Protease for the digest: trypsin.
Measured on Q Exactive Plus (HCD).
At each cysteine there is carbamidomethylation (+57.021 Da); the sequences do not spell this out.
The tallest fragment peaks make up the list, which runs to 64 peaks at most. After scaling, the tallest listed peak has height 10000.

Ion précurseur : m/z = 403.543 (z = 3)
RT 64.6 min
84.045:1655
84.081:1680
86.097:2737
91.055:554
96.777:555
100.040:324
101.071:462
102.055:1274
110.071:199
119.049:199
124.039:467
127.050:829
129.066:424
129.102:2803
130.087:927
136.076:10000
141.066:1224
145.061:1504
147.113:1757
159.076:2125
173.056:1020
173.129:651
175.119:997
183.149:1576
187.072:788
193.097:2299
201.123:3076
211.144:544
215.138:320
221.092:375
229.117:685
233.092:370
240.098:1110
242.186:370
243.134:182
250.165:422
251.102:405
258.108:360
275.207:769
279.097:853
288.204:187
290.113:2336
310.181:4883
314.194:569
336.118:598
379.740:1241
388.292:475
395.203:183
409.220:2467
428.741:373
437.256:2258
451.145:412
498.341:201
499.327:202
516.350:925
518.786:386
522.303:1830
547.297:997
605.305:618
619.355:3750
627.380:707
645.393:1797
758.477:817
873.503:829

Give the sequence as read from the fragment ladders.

Precursor neutral mass is 1207.607 Da (m/z 403.543, charge state 3+).

y-ion series, C-terminus onward, starting at 19.018 (water plus a proton):
y1 147.113: +128.095 = K
y2 275.207: +128.094 = K
y3 388.292: +113.085 = L/I
y4 516.350: +128.058 = Q
y5 645.393: +129.043 = E
y6 758.477: +113.084 = L/I
y7 873.503: +115.026 = D
Last y ion to whole peptide (MH+): 335.11 = a gap, not read here

b series, N-terminal residue first, counted from a proton (1.007):
b2 173.056: +172.049 = perhaps D + G (order unknown)
b3 336.118: +163.062 = Y
b4 451.145: +115.027 = D

Putting the steps together: [172.049 Da]YDLEQLKK. This is not a full sequence. Read L as L or I.

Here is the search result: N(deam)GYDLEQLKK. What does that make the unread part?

- N(deam)G: calculated 172.048, observed 172.049
Peptide mass: 1207.608 Da (calculated).

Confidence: 99%
What each peak is: 84.045: imm E-H2O, 84.081: imm K-NH3, 86.097: imm L/I, 101.071: imm Q, 102.055: imm E, 129.102: y(1)-H2O, 130.087: y(1)-NH3, 136.076: imm Y, 145.061: a(2), 147.113: y(1), 173.056: b(2), 193.097: internal-GY-CO, 201.123: internal-DL-CO, 215.138: internal-LE-CO, 221.092: internal-GY, 229.117: internal-DL, 240.098: internal-EQ-H2O, 242.186: internal-LK, 243.134: internal-LE, 250.165: y(4)-NH3²⁺, 251.102: internal-YD-CO, 258.108: internal-EQ, 275.207: y(2), 279.097: internal-YD, 314.194: y(5)-H2O²⁺, 336.118: b(3), 379.740: y(6)²⁺, 388.292: y(3), 428.741: y(7)-NH3²⁺, 437.256: y(7)²⁺, 451.145: b(4), 498.341: y(4)-H2O, 499.327: y(4)-NH3, 516.350: y(4), 518.786: y(8)²⁺, 547.297: y(9)²⁺, 627.380: y(5)-H2O, 645.393: y(5), 758.477: y(6), 873.503: y(7)